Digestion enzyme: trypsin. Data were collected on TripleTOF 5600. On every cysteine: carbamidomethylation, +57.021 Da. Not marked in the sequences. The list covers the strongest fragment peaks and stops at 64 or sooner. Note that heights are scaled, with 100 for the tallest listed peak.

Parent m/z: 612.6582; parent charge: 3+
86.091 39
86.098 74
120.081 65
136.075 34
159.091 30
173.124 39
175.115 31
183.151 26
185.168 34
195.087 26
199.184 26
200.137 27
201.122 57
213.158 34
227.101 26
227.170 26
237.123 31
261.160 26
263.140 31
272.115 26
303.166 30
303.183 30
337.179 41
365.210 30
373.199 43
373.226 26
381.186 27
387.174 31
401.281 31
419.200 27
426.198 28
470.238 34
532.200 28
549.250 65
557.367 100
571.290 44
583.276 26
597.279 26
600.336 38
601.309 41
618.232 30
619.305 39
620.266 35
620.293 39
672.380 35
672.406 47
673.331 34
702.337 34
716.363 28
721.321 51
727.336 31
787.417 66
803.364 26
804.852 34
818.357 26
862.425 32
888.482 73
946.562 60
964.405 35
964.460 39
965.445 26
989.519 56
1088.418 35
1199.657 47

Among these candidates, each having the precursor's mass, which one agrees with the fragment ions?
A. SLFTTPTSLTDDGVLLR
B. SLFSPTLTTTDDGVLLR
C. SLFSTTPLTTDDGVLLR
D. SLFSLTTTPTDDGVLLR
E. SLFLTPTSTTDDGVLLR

C, peptide SLFSTTPLTTDDGVLLR. Counting the matched b and y ions gives 6 for A, 7 for B, 9 for C, 6 for D and 7 for E.

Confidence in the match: near certain, 99%
Fragment matches: 86.10 immonium L/I; 120.08 immonium F; 175.12 y1; 201.12 b2; 401.28 y3; 557.37 y5; 600.34 y11++; 619.31 b6-H2O; 672.41 y6; 716.36 b7-H2O; 787.42 y7; 888.48 y8; 989.52 y9; 1199.66 y11